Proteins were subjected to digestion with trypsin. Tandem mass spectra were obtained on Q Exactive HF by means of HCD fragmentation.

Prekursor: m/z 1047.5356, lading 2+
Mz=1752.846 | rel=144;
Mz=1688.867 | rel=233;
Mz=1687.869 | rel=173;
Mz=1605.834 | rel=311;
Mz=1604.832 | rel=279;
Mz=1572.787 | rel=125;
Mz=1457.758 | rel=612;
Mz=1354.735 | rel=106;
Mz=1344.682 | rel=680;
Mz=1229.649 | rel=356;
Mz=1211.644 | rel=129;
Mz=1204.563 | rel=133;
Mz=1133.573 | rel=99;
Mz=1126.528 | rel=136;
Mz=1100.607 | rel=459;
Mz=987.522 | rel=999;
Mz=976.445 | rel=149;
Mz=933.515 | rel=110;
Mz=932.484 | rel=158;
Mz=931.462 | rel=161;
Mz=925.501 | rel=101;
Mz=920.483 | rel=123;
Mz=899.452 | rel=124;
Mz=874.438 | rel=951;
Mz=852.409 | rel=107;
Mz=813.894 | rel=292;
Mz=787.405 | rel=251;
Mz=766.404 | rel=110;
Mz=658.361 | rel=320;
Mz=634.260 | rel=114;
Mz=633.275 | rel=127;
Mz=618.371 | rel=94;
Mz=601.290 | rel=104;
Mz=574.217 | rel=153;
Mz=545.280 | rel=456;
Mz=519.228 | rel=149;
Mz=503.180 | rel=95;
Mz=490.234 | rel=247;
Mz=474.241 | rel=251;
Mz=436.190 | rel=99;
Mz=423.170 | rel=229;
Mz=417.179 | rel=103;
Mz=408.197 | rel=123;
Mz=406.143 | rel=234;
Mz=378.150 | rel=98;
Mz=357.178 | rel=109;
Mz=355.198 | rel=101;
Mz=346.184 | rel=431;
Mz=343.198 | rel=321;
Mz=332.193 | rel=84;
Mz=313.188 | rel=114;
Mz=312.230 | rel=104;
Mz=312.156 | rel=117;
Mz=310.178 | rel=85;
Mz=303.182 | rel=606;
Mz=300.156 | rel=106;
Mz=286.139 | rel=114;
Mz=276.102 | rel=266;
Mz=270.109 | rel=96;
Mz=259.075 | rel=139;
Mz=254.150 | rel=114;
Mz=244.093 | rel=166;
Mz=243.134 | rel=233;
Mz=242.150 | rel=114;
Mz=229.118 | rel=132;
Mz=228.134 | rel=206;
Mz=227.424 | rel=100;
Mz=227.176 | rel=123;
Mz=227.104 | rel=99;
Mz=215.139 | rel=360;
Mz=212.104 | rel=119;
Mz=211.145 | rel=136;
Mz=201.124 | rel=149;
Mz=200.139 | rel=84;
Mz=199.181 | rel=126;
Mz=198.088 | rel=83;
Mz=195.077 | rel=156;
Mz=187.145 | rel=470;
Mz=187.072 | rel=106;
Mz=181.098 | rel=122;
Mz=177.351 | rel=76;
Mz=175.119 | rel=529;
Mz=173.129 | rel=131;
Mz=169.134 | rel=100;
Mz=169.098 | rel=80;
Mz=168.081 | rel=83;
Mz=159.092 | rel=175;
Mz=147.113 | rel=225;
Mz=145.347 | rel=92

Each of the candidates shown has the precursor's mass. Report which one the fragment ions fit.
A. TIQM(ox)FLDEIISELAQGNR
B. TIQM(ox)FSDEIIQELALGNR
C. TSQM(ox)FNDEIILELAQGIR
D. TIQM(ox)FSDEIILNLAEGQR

A
In terms of matched b and y ions, the counts are 16 for A, 7 for B, 1 for C and 9 for D.

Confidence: 99%
Peaks accounted for:
173.129,int(IS-CO)
175.119,y1
187.145,a2
199.181,int(II-CO)
201.124,int(IS)
215.139,b2
227.176,int(II)
229.118,int(LD)
242.150,int(IQ)
243.134,int(EI)
276.102,int(QM(ox))
313.188,int(LAQ)
343.198,b3
346.184,y3
408.197,int(M(ox)FL)
423.170,int(QM(ox)F)
474.241,y4
490.234,b4
545.280,y5
658.361,y6
787.405,y7
874.438,y8
931.462,y16-H2O(2+)
976.445,b8-H2O
987.522,y9
1100.607,y10
1211.644,y11-H2O
1229.649,y11
1344.682,y12
1457.758,y13
1604.832,y14
1605.834,y14 isotope
1687.869,y15-CH4SO
1688.867,y15-CH4SO isotope